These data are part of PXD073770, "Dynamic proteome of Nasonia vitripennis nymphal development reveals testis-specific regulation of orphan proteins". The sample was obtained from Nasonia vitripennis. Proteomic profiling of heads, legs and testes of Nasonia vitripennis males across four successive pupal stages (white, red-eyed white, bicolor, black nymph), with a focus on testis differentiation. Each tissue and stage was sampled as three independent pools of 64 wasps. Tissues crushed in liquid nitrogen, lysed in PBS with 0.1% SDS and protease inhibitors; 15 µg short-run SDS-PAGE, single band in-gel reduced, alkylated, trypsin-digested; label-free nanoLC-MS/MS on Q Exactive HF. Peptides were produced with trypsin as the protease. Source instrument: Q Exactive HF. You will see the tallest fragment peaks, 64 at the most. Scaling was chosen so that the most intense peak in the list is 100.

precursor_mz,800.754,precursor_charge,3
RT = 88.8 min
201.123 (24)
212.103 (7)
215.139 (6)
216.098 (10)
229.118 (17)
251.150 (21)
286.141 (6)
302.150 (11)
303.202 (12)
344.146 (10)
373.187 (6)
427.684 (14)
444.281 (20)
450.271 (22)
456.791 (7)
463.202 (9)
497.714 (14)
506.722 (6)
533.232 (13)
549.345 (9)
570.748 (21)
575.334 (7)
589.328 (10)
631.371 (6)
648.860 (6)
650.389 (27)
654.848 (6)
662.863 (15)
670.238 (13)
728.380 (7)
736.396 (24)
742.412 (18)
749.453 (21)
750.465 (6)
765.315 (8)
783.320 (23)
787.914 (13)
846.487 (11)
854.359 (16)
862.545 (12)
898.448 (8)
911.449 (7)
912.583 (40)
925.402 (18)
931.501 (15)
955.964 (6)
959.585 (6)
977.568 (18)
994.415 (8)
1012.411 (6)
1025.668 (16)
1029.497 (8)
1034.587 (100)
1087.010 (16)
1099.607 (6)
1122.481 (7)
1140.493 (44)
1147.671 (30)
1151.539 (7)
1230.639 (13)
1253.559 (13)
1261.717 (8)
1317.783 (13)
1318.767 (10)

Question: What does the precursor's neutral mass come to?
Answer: 2399.240 Da, i.e. (m/z − 1.00728) × 3.

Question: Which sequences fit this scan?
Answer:
* EHSDSNIAASAGLLGDLVTVFGVK (99%)

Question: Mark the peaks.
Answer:
mz,ion
303.202,y3
450.271,y4
549.345,y5
650.389,y6
749.453,y7
862.545,y8
977.568,y9
1034.587,y10
1147.671,y11
1317.783,y13
670.238,b6
783.320,b7
854.359,b8
427.684,b8²⁺
925.402,b9
463.202,b9²⁺
506.722,b10²⁺
1140.493,b12
570.748,b12²⁺
1253.559,b13
765.315,b7-H2O
994.415,b10-H2O
497.714,b10-H2O²⁺
533.232,b11-H2O²⁺
1122.481,b12-H2O
201.123,VT internal
216.098,SAG internal
229.118,DL internal
286.141,LGD internal